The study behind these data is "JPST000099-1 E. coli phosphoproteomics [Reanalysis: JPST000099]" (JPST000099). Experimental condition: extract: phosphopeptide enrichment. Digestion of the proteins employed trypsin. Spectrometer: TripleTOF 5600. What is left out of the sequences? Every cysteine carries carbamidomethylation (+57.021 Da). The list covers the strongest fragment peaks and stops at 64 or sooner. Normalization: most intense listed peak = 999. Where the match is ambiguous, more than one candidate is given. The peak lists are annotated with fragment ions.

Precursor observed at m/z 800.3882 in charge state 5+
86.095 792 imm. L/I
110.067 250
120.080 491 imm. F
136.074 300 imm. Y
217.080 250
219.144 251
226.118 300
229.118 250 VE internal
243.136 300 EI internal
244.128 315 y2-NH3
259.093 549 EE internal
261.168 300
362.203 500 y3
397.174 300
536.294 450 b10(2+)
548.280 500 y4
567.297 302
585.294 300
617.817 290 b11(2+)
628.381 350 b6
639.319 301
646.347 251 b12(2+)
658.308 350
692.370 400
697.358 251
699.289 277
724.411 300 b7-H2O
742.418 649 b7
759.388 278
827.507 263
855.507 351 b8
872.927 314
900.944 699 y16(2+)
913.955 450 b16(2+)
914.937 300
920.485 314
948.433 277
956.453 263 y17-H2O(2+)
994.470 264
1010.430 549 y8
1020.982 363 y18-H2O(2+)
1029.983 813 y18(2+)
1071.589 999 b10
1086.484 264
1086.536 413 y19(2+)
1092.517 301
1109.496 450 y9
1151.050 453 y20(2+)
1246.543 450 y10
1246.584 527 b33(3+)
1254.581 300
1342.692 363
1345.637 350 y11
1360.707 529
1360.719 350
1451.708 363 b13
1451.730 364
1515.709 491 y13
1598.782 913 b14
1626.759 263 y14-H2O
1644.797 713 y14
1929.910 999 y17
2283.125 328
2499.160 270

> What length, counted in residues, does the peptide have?
The peptide is 35 residues long.

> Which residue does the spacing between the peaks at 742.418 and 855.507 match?
The difference is 113.089, which corresponds to leucine or isoleucine (L/I), residue mass 113.084.

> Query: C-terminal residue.
Lysine [K].

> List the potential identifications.
LTGRVTNLTDYGCFVEIEEGVEGLVHVSEMDWTNK, 0.99

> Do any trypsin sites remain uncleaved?
1, on the C-terminal side of R4.